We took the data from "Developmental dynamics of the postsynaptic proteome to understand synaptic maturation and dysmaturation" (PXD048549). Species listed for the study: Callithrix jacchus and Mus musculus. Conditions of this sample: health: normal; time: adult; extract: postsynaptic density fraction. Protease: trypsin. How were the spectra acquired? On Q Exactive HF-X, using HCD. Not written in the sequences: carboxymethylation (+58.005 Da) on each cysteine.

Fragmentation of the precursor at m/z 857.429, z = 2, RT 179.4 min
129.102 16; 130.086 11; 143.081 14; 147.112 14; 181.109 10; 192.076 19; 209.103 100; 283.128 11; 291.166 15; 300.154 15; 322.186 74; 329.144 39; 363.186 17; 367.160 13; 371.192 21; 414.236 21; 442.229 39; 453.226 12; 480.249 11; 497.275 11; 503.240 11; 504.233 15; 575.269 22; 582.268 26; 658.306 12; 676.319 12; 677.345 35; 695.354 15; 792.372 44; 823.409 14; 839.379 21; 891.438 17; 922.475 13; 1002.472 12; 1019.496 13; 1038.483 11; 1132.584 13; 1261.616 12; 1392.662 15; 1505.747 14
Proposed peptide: AHLMEIQVN[Deamidated]GGTVSEK
Assignment confidence: secure, 98%
PTMs: deamidation on N9 | Formula: C72H120N20O26S | Explained intensity: 67% | Bond coverage: 10 of 15 | Source protein: Large ribosomal subunit protein uL3 (RPL3, H9KX67) | Location: 178-193 | Residues the ladder does not order: A1-H2, G10-V13, S14-E15
Labelled peaks:
147.112 → y1
363.186 → y3
677.345 → y7
792.372 → y8
891.438 → y9
1019.496 → y10
1132.584 → y11
1261.616 → y12
1392.662 → y13
1505.747 → y14
209.103 → b2
322.186 → b3
453.226 → b4
582.268 → b5
695.354 → b6
823.409 → b7
922.475 → b8
129.102 → y1-H2O
130.086 → y1-NH3
1002.472 → y10-NH3
181.109 → a2
329.144 → internal VN[Deamidated]GG
371.192 → internal EIQ